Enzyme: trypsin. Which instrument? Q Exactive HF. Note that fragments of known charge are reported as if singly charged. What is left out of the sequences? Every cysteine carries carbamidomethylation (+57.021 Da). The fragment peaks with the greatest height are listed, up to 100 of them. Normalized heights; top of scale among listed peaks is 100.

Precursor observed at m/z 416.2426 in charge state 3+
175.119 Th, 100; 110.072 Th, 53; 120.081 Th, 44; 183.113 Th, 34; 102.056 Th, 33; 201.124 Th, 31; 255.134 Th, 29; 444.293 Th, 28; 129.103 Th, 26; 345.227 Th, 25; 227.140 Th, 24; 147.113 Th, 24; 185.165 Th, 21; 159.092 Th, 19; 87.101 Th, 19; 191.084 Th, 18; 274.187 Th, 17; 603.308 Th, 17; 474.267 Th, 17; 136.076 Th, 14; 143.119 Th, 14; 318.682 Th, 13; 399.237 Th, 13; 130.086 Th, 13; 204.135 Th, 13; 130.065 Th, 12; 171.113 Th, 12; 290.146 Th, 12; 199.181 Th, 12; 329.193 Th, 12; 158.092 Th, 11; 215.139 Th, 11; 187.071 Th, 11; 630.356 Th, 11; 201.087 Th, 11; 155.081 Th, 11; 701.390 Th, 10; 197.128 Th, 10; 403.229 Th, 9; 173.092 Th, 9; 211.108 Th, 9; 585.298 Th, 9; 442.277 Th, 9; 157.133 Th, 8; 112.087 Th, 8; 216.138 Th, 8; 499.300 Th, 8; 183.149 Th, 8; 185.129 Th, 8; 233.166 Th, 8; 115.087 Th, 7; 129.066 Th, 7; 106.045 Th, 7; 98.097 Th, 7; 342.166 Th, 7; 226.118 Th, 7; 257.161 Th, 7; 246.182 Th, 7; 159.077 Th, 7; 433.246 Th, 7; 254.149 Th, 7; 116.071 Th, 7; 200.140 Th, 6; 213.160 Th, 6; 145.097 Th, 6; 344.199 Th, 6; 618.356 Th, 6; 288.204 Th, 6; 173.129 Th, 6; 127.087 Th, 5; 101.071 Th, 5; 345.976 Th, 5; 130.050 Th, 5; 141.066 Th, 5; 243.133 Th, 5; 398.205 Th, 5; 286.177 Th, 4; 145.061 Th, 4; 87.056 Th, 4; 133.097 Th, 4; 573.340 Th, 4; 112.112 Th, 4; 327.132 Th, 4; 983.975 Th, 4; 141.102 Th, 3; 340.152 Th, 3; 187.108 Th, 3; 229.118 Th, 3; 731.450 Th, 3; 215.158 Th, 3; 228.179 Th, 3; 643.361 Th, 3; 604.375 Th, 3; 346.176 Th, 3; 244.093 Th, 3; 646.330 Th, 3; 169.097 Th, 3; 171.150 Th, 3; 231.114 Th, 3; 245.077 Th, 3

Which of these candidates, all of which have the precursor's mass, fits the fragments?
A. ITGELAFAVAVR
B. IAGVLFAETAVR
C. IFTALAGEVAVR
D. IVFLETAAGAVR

C (IFTALAGEVAVR). Looking at matched b and y ions, we get 5 for A, 4 for B, 8 for C and 4 for D.

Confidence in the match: good, 95%
Ion assignments: 102.056 is imm(E), 112.087 is imm(R-NH3), 120.081 is imm(F), 158.092 is y1-NH3, 175.119 is y1, 233.166 is a2, 257.161 is y2-NH3, 274.187 is y2, 286.177 is int(TAL), 344.199 is b3-H2O, 345.227 is y3, 399.237 is y8-NH3^2, 433.246 is b4, 444.293 is y4, 573.340 is y5, 630.356 is y6, 701.390 is y7